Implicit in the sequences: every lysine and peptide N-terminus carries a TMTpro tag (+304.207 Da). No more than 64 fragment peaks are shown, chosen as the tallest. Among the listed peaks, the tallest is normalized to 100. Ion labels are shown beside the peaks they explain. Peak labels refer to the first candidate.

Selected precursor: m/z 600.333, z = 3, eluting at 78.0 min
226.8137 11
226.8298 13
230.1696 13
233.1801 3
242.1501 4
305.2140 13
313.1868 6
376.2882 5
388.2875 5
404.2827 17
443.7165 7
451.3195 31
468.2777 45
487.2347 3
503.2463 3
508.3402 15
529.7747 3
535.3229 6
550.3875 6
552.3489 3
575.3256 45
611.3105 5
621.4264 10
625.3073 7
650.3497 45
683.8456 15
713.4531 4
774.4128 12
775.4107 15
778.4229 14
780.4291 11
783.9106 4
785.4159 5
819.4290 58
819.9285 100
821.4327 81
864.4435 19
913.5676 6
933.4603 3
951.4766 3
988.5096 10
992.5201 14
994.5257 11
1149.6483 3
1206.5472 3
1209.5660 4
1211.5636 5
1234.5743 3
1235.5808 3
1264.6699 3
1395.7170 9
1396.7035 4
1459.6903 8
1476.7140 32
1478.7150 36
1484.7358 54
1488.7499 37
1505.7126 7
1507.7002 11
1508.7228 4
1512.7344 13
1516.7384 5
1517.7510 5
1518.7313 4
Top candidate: unassigned
Measured neutral mass: 1797.977 Da

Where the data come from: Protease: trypsin. MS used: Orbitrap Fusion Lumos.